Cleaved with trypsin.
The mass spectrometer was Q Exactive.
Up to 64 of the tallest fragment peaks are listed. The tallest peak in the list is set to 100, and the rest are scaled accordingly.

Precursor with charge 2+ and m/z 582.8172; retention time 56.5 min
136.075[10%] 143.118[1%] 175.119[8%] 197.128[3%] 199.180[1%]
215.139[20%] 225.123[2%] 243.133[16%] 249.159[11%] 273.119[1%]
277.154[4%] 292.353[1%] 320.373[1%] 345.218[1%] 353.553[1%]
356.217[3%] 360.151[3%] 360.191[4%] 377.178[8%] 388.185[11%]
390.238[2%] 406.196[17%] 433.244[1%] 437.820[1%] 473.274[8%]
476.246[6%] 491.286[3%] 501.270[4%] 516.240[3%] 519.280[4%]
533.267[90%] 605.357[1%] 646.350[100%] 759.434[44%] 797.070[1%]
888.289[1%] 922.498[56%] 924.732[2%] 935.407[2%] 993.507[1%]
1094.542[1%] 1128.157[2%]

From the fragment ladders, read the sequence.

For the precursor at m/z 582.8172 in charge state 2+, the neutral mass is 1163.620 Da.

y series, reading in from the C-terminus, initial value water plus a proton (19.018):
y1 175.119: +156.101 = R
y3 377.178: +202.059 = possibly A + M, or C + V, or D + S (order not shown)
y4 476.246: +99.068 = V
y5 533.267: +57.021 = G
y6 646.350: +113.083 = L/I
y7 759.434: +113.084 = L/I
y8 922.498: +163.064 = Y
MH+ exceeds the last y ion by 242.13, corresponding to possibly E + L/I, or K + N (order not shown)

b ladder (N-terminus first), start = proton (1.007):
b2 243.133: +242.126 = possibly E + L/I, or K + N (order not shown)
b3 406.196: +163.063 = Y
b4 519.280: +113.084 = L/I

Partial sequence: <gap 242.126>YLLGV<gap 202.059>R. Mass does not tell L from I, so L stands for either.

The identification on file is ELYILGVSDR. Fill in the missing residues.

242.126 = EL (calculated 242.127)
202.059 = SD (calculated 202.059)
Calculated mass 1163.619 Da; observed 1163.620 Da.

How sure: secure, 99%
Peak annotations:
136.08: imm. Y
175.12: y1
215.14: a2
225.12: b2-H2O
243.13: b2
249.16: internal LY-CO
273.12: y2-NH3
277.15: internal LY
360.15: y3-NH3
377.18: y3
388.19: b3-H2O
390.24: internal LYI
406.20: b3
476.25: y4
491.29: a4
501.27: b4-H2O
516.24: y5-NH3
519.28: b4
533.27: y5
646.35: y6
759.43: y7
922.50: y8